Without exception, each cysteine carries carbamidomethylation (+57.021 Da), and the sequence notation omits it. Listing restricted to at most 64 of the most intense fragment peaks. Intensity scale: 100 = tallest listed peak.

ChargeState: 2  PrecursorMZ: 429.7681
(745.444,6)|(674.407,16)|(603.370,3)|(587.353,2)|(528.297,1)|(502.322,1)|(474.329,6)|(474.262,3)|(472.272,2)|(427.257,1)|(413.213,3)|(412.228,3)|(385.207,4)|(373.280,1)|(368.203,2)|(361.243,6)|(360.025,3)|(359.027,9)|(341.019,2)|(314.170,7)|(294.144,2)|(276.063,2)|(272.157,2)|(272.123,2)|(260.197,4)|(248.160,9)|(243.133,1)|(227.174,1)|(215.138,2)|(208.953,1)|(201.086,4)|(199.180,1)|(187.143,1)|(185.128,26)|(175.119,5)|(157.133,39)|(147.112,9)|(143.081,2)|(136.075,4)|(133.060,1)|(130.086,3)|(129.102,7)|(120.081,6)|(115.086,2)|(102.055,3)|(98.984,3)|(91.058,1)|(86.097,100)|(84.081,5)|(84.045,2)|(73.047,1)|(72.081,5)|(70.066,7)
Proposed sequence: LAAELLTK [99%]
Calculated mass: 857.5222 Da; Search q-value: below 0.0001; Precursor neutral mass: 857.522 Da; Order not fixed by the main ion series: none
Assignments: 86.097 is imm L/I, 157.133 is a2+, 185.128 is b2+, 674.407 is y6+, 248.160 is y2+, 147.112 is y1+, 129.102 is y1-H2O+, 314.170 is internal AEL, 474.329 is y4+, 745.444 is y7+, 361.243 is y3+, 84.081 is imm K-NH3, 201.086 is internal AE, 385.207 is b4+, 130.086 is y1-NH3+, 603.370 is y5+, 102.055 is imm E, 272.123 is internal AAE, 215.138 is internal LT, 115.086 is internal AA-CO, 84.045 is imm E-H2O, 143.081 is internal AA, 227.174 is internal LL, 243.133 is internal EL, 187.143 is internal LT-CO, 199.180 is internal LL-CO, 427.257 is internal AELL

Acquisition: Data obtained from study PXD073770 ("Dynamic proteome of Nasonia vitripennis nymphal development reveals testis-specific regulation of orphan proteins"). The biological material was derived from Nasonia vitripennis. The digest was prepared with trypsin. MS/MS acquired on Q Exactive HF.